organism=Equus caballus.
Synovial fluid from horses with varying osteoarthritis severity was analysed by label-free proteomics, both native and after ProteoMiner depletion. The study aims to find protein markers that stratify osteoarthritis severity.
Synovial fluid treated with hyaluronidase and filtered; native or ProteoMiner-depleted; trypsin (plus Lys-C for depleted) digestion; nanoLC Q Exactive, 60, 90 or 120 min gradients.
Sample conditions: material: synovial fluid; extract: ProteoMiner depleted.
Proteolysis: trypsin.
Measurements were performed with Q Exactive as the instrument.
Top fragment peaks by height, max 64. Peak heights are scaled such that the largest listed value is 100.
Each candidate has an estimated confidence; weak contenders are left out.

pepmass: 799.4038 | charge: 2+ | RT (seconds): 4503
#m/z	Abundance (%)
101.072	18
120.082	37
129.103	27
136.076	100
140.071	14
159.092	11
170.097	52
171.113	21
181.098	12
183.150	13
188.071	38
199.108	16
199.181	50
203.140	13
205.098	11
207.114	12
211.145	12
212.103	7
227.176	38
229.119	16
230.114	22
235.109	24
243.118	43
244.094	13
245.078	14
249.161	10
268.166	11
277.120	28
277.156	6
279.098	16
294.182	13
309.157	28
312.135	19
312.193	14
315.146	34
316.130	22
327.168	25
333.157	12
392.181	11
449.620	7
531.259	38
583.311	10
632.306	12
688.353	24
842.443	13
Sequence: YAASSYLPLTPTQW
Match confidence: very likely, 90%
Chemical formula: C76H108N16O22
Matched intensity: 42%
Cleavages seen: 6 of 13
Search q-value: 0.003
Source protein: Immmunoglobulin lambda light chain variable region (IGL, A0A0A1E487)
Position in protein: 197-210
Species: Equus caballus
Neutral mass: 1596.793 Da
Cleavage: one end was not made by the enzyme
Residues whose order the peaks leave open: Y1-A2, A3-L7, P8-L9, P11-T12
Peak annotations:
101.072	imm Q
136.076	imm Y
159.092	imm W
205.098	y1
207.114	a2
212.103	AAS-H2O internal
230.114	AAS internal
235.109	b2
294.182	PLT-H2O internal
309.157	PTQ-H2O internal
312.193	PLT internal
315.146	y2-H2O
316.130	y2-NH3
327.168	PTQ internal
333.157	y2
531.259	y4
632.306	y5
842.443	y7